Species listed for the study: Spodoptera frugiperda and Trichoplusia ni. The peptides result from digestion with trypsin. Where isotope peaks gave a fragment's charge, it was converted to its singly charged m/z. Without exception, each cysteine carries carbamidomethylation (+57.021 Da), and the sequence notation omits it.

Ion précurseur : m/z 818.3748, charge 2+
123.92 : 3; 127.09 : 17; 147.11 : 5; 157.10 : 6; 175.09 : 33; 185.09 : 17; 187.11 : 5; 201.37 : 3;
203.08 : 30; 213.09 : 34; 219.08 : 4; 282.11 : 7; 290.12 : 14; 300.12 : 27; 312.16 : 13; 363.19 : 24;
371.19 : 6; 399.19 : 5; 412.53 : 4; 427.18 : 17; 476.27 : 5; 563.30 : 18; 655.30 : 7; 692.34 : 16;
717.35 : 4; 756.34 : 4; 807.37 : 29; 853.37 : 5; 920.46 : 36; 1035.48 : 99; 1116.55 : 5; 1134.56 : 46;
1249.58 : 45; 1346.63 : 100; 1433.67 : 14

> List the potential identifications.
AMSPDVDLDESITDK
Assignment confidence: 0.99
Other contenders: none in contention

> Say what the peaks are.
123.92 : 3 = ?; 127.09 : 17 = ?; 147.11 : 5 = y1; 157.10 : 6 = int SP-CO; 175.09 : 33 = a2; 185.09 : 17 = int SP; 187.11 : 5 = ?; 201.37 : 3 = ?;
203.08 : 30 = b2; 213.09 : 34 = int PD; 219.08 : 4 = int MS; 282.11 : 7 = int SPD-H2O; 290.12 : 14 = b3; 300.12 : 27 = int SPD; 312.16 : 13 = int PDV; 363.19 : 24 = y3;
371.19 : 6 = ?; 399.19 : 5 = int SPDV; 412.53 : 4 = ?; 427.18 : 17 = int PDVD; 476.27 : 5 = y4; 563.30 : 18 = y5; 655.30 : 7 = ?; 692.34 : 16 = y6;
717.35 : 4 = y13^2; 756.34 : 4 = ?; 807.37 : 29 = y7; 853.37 : 5 = ?; 920.46 : 36 = y8; 1035.48 : 99 = y9; 1116.55 : 5 = y10-H2O; 1134.56 : 46 = y10;
1249.58 : 45 = y11; 1346.63 : 100 = y12; 1433.67 : 14 = y13

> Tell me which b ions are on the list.
b2 and b3.

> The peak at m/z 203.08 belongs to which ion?
You are looking at b2 at m/z 203.08, which corresponds to the first 2 residues (AM), charge 1+.

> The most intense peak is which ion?
m/z 1346.63 = y12; the last 12 residues (PDVDLDESITDK), charge 1+.